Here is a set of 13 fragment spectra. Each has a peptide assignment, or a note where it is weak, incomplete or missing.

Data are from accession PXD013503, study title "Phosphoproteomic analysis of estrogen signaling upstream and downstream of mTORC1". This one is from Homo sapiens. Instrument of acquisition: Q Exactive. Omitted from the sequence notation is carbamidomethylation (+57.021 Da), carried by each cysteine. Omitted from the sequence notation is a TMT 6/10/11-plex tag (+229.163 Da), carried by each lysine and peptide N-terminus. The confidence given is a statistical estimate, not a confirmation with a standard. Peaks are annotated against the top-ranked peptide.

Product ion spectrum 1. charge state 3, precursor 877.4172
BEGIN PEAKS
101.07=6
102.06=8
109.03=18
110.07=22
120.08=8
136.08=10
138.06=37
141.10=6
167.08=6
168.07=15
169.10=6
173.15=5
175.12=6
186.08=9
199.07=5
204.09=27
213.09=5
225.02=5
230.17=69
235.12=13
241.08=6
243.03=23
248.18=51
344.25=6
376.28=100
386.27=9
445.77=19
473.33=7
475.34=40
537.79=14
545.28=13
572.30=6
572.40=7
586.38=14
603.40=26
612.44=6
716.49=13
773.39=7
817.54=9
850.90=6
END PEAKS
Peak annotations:
101.07,imm. Q
102.06,imm. E
136.08,imm. Y
230.17,tag ion
376.28,y1
386.27,b1
445.77,b5++
475.34,y2
537.79,b7-H3PO4++
586.38,y3-NH3
603.40,y3
612.44,b3
716.49,y4
817.54,y5
Proposed sequence: RIIYDS[Phospho]DSES[Phospho]EETLQVK
Est. probability: 0.55
Lower-ranked matches: RIIYDS[Phospho]DS[Phospho]ESEETLQVK (confidence 0.40)
Too few site-determining ions to place the modification firmly.
Measured neutral mass: 2629.230 Da

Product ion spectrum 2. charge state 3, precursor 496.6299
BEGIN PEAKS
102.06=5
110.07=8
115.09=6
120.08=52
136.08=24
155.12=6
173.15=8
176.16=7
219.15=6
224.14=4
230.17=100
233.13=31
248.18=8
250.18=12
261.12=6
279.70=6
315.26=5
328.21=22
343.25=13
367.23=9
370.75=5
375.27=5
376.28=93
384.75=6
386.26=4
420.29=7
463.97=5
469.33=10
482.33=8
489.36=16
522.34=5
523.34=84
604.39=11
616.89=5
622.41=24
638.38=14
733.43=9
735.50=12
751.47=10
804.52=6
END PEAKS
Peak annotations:
120.08,imm. F
230.17,tag ion
250.18,b2++
315.26,a1
328.21,b4-H3PO4++
343.25,b1
376.28,y1
384.75,b5-H3PO4++
463.97,precursor-H3PO4+++
482.33,b2-NH3
523.34,y2
622.41,y3
735.50,y4
804.52,y5-H3PO4
Proposed sequence: LRSS[Phospho]LVFK
Est. probability: 0.75
Lower-ranked matches: LRS[Phospho]SLVFK (confidence 0.20)
Too few site-determining ions to place the modification firmly.
Measured neutral mass: 1486.868 Da

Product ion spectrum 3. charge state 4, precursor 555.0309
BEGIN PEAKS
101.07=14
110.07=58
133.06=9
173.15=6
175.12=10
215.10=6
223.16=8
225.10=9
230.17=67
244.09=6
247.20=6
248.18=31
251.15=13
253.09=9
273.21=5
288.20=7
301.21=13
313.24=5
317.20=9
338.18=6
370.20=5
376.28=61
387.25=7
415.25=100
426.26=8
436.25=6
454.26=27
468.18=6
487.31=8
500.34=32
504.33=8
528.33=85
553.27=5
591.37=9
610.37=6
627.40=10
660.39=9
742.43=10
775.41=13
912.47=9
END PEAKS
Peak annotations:
101.07,imm. Q
110.07,imm. H
215.10,internal-VD
223.16,internal-HL-CO
225.10,internal-SH
230.17,tag ion
244.09,internal-DQ
251.15,internal-HL
253.09,internal-HD
273.21,a1
301.21,b1
338.18,internal-SHL
376.28,y1
387.25,a2
415.25,b2
468.18,internal-DQSH
487.31,y2-NH3
500.34,a3
504.33,y2
528.33,b3
591.37,y3
610.37,b4-NH3
627.40,b4
660.39,y4-H3PO4
742.43,b5
775.41,y5-H3PO4
912.47,y6-H3PO4
Proposed sequence: ANIVDQSHLHDS[Phospho]SQK
Est. probability: 0.90
Lower-ranked matches: ANIVDQSHLHDSS[Phospho]QK (confidence 0.10)
Too few site-determining ions to place the modification firmly.
Explained intensity: 81% | Cleavages seen: 8 of 14 | Measured neutral mass: 2216.094 Da

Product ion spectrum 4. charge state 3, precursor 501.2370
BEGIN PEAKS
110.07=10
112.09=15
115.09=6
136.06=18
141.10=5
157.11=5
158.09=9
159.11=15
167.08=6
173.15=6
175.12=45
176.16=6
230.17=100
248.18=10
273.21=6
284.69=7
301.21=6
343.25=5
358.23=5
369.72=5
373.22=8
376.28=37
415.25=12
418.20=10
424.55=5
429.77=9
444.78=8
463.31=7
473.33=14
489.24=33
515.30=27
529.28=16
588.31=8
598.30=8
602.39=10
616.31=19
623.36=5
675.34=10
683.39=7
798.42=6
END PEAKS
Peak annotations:
112.09,imm. R-NH3
157.11,y1-H2O
158.09,y1-NH3
175.12,y1
230.17,tag ion
418.20,y4-H3PO4
489.24,y5-H3PO4
529.28,b3
588.31,y6-H3PO4
598.30,b4-H2O
616.31,b4
675.34,y7-H3PO4
798.42,b6-H2O
Proposed sequence: PSDSLSVASSS[Phospho]R
Est. probability: 0.45
Lower-ranked matches: PSDSLSVAS[Phospho]SSR (confidence 0.30); PSDSLSVASS[Phospho]SR (confidence 0.15)
Too few site-determining ions to place the modification firmly.
Measured neutral mass: 1500.689 Da

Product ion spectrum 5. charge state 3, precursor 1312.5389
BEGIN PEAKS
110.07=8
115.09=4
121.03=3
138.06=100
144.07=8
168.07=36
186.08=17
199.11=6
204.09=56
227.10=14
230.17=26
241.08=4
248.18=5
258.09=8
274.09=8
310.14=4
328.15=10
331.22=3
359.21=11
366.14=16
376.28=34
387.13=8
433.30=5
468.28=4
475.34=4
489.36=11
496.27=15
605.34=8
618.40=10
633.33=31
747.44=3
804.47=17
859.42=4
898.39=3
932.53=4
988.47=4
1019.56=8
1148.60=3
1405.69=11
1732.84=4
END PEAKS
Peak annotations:
110.07,imm. H
230.17,tag ion
310.14,internal-PET-H2O
328.15,internal-PET
331.22,a1
359.21,b1
376.28,y1
387.13,internal-PCE
468.28,a2
489.36,y2
496.27,b2
605.34,a3
618.40,y3
633.33,b3
747.44,y4
804.47,y5
859.42,b5
932.53,y6
988.47,b6
1019.56,y7
1148.60,y8
1405.69,y10
1732.84,y13
Proposed sequence: EHHPEEGS[Phospho]S[Phospho]GS[Phospho]EVEEIPETPCESQGEELK via the M+1 peak
Est. probability: 0.50
Lower-ranked matches: EHHPEEGS[Phospho]SGS[Phospho]EVEEIPET[Phospho]PCESQGEELK via the M+1 peak (confidence 0.20); EHHPEEGS[Phospho]S[Phospho]GSEVEEIPET[Phospho]PCESQGEELK via the M+1 peak (confidence 0.15); EHHPEEGSS[Phospho]GS[Phospho]EVEEIPET[Phospho]PCESQGEELK via the M+1 peak (confidence 0.15)
Too few site-determining ions to place the modification firmly.
Measured neutral mass: 3934.595 Da (M+1 peak)

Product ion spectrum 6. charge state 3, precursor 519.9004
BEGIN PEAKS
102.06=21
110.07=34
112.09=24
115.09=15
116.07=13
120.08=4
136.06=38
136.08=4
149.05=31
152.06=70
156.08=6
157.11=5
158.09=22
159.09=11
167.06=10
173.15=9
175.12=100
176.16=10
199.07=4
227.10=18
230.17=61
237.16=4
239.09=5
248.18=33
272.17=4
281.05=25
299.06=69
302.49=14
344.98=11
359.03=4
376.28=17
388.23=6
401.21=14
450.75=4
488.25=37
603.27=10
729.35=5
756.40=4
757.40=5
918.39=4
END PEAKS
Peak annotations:
102.06,imm. E
112.09,imm. R-NH3
157.11,y1-H2O
158.09,y1-NH3
159.09,imm. W
175.12,y1
230.17,tag ion
237.16,b2++
401.21,y3
488.25,y4
603.27,y5
918.39,y7
Proposed sequence: SRS[Phospho]WEDSPER
Est. probability: 0.70
Lower-ranked matches: S[Phospho]RSWEDSPER (confidence 0.25)
Too few site-determining ions to place the modification firmly.
Measured neutral mass: 1556.679 Da

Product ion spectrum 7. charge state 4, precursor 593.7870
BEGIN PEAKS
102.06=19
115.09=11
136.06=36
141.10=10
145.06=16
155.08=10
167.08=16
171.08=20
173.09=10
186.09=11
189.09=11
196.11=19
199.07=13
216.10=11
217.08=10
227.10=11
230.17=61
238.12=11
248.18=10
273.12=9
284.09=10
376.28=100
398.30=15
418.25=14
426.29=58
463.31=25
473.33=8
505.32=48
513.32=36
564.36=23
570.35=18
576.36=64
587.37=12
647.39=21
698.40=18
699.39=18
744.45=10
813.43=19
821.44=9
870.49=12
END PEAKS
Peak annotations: none
Proposed sequence: not identified
Measured neutral mass: 2371.119 Da

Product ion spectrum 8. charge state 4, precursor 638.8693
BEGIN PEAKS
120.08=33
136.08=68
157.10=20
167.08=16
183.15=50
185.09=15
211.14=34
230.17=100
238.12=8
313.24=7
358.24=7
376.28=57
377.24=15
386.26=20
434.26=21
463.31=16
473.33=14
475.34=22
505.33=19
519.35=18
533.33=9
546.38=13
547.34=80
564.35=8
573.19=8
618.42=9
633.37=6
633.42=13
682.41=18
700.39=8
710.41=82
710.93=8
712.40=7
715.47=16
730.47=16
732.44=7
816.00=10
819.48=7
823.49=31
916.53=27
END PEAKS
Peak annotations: none
Proposed sequence: no reliable match
Measured neutral mass: 2551.448 Da

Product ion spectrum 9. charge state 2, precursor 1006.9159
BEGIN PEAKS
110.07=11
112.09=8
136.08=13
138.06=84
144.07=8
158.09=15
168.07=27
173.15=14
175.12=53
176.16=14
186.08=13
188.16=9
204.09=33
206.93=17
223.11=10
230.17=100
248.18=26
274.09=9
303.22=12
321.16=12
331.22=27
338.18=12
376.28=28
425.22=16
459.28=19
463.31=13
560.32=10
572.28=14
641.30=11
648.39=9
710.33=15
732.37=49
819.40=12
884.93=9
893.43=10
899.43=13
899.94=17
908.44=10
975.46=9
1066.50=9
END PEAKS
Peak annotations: none
Proposed sequence: no peptide assigned
Measured neutral mass: 2011.817 Da

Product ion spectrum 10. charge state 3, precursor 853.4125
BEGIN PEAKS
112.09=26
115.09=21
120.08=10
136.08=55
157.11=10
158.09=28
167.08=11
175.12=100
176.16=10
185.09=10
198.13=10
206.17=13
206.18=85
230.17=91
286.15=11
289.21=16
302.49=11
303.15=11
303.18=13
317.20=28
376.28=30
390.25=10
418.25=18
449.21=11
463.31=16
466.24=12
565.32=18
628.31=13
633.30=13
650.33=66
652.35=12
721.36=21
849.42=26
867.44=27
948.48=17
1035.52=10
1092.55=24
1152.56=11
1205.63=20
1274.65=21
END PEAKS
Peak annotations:
112.09,imm. R-NH3
120.08,imm. F
136.08,imm. Y
157.11,y1-H2O
158.09,y1-NH3
167.08,internal-PS-H2O
175.12,y1
185.09,internal-PS
230.17,tag ion
286.15,y3-NH3
289.21,a1
303.18,y3
317.20,b1
390.25,a2
418.25,b2
449.21,y4-NH3
466.24,y4
565.32,b3
628.31,b9-H3PO4++
633.30,y6-NH3
650.33,y6
652.35,b4
721.36,y7
849.42,y8
867.44,b6
948.48,y9
1035.52,y10
1092.55,y11
1205.63,y12
1274.65,y13-H3PO4
Proposed sequence: STFSTNYRS[Phospho]LGSVQAPSYGAR
Est. probability: 0.95
Lower-ranked matches: n/a
Explained intensity: 77% | Cleavages seen: 15 of 20 | Measured neutral mass: 2557.216 Da

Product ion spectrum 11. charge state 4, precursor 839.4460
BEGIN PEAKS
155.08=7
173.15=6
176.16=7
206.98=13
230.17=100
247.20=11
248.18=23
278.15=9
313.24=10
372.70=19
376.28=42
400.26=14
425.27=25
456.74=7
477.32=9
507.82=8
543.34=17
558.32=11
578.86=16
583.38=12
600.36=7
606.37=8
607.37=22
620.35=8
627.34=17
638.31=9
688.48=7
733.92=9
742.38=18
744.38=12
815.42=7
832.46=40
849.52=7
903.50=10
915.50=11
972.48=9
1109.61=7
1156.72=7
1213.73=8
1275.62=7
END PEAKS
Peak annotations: none
Proposed sequence: unknown
Measured neutral mass: 3353.755 Da

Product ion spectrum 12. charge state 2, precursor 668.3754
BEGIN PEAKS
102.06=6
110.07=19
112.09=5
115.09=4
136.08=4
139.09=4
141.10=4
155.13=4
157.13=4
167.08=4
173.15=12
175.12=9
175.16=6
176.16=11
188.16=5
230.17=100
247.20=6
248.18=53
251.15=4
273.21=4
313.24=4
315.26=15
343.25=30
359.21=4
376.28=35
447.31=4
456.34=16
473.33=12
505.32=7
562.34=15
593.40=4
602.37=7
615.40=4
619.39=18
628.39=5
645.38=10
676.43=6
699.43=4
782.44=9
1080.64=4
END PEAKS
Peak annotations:
102.06,imm. E
110.07,imm. H
230.17,tag ion
315.26,a1
343.25,b1
376.28,y1
456.34,b2
505.32,y2
562.34,y3
593.40,b3
619.39,precursor-H3PO4++
645.38,y4-H3PO4
676.43,b4-H3PO4
782.44,y5-H3PO4
Proposed sequence: LIHT[Phospho]GEK
Est. probability: 0.25
Lower-ranked matches: IIHT[Phospho]GEK (confidence 0.25); LLHT[Phospho]GEK (confidence 0.25); ILHT[Phospho]GEK (confidence 0.15)
The I/L forms fit the peaks equally well.
Measured neutral mass: 1334.736 Da

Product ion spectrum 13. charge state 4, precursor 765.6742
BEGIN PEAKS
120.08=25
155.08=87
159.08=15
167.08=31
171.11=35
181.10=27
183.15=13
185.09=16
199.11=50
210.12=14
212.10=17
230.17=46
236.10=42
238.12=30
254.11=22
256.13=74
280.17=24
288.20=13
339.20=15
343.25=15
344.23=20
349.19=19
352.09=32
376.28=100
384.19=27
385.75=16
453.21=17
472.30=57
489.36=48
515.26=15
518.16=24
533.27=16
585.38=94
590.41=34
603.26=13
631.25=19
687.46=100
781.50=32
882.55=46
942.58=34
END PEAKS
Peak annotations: none
Proposed sequence: unassigned
Measured neutral mass: 3058.668 Da